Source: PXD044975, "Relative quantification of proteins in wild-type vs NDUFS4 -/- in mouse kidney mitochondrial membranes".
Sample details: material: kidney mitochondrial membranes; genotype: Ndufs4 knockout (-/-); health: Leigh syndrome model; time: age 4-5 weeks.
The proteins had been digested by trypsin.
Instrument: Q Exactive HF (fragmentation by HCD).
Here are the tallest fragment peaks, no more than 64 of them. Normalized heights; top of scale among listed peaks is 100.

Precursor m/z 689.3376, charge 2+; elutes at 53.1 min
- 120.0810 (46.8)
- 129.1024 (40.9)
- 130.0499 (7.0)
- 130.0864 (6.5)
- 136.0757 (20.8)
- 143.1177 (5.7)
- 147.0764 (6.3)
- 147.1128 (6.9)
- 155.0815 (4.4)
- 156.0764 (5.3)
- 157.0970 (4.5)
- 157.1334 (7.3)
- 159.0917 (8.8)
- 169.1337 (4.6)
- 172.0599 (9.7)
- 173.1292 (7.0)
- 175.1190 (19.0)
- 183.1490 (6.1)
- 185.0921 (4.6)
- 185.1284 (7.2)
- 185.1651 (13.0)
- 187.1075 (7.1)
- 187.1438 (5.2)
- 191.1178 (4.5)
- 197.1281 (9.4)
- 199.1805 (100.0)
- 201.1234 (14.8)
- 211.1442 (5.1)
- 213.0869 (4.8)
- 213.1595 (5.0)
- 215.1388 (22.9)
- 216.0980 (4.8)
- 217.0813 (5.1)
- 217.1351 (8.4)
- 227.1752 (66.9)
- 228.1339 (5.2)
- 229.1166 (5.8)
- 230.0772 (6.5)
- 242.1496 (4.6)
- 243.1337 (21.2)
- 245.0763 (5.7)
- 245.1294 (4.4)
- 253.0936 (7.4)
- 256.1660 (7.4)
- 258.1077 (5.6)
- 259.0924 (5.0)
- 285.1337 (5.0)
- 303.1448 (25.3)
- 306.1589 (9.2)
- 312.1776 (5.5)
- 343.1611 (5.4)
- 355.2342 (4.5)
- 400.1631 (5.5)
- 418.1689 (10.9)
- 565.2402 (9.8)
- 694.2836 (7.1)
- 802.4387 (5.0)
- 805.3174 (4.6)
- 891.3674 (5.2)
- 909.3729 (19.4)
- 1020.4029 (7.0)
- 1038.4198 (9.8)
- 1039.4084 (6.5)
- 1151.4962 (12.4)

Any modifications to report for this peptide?
No modifications to list.

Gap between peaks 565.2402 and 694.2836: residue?
The two peaks differ by 129.0434; this matches glutamate (E), residue mass 129.0426.

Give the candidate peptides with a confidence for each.
LLLESQEFDHF, 99%

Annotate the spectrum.
120.0810 = imm F, 199.1805 = a2, 215.1388 = internal LE-CO, 216.0980 = internal SQ, 217.0813 = internal ES, 227.1752 = b2, 243.1337 = internal LE, 253.0936 = internal DH, 258.1077 = internal QE, 285.1337 = y2-H2O, 303.1448 = y2, 400.1631 = y3-H2O, 418.1689 = y3, 565.2402 = y4, 694.2836 = y5, 805.3174 = y6-NH3, 891.3674 = y7-H2O, 909.3729 = y7, 1020.4029 = y8-H2O, 1038.4198 = y8, 1151.4962 = y9